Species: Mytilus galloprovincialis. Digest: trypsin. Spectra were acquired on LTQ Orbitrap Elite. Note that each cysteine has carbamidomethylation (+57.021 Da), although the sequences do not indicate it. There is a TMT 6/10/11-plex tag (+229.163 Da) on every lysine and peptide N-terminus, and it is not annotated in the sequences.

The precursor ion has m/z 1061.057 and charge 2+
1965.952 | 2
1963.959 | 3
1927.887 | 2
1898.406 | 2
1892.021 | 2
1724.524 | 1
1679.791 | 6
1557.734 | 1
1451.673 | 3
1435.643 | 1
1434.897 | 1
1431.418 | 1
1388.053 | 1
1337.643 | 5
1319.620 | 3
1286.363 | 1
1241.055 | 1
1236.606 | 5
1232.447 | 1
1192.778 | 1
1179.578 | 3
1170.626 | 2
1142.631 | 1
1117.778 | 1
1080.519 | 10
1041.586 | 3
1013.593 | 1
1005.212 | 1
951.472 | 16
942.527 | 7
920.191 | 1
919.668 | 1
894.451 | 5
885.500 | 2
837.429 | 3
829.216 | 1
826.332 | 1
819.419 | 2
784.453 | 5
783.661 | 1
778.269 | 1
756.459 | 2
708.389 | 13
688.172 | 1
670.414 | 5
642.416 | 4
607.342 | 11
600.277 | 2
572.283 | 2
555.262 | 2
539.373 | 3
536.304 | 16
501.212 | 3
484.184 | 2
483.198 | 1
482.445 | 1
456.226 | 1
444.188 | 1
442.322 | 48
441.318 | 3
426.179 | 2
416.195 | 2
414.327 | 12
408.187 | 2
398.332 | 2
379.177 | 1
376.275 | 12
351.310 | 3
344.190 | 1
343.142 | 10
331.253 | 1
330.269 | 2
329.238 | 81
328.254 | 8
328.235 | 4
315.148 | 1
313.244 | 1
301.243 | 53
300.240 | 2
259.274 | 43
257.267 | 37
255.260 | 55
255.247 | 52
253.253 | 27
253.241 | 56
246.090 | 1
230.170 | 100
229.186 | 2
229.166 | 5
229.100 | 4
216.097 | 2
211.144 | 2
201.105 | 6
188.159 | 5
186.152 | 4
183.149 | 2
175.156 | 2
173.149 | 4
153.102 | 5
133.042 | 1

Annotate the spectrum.
376.275 y1+ +K; 536.304 y2+ +C; 607.342 y3+ +A; 708.389 y4+ +T; 837.429 y5+ +E; 894.451 y6+ +G; 951.472 y7+ +G; 1080.519 y8+ +E; 1179.578 y9+ +V; 1236.606 y10+ +G; 1337.643 y11+ +T; 1679.791 y14+ +PMN; 329.238 b1+ +V; 442.322 b2+ +L; 539.373 b3+ +P; 670.414 b4+ +M; 784.453 b5+ +N; 885.500 b6+ +T; 942.527 b7+ +G; 1041.586 b8+ +V; 1170.626 b9+ +E; 819.419 y5-H2O+; 301.243 a1+; 414.327 a2+; 642.416 a4+; 756.459 a5+; 1013.593 a8+; 343.142 PMN internal; 444.188 PMNT internal; 456.226 LPMN internal; 501.212 PMNTG internal; 600.277 PMNTGV internal; 133.042 immonium C(cam); 230.170 tag ion

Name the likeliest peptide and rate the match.
VLPMNTGVEGGETACK
Probability correct: 99%
Could also be: none close

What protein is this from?
Ornithine aminotransferase (MGAL_10B065576, A0A8B6GMH2), residues 130 to 145 (other genes whose proteins hold it: 2).

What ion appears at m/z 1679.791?
The ion y14+ accounts for m/z 1679.791: the last 14 residues (PMNTGVEGGETACK), charge 1+.

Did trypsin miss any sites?
None.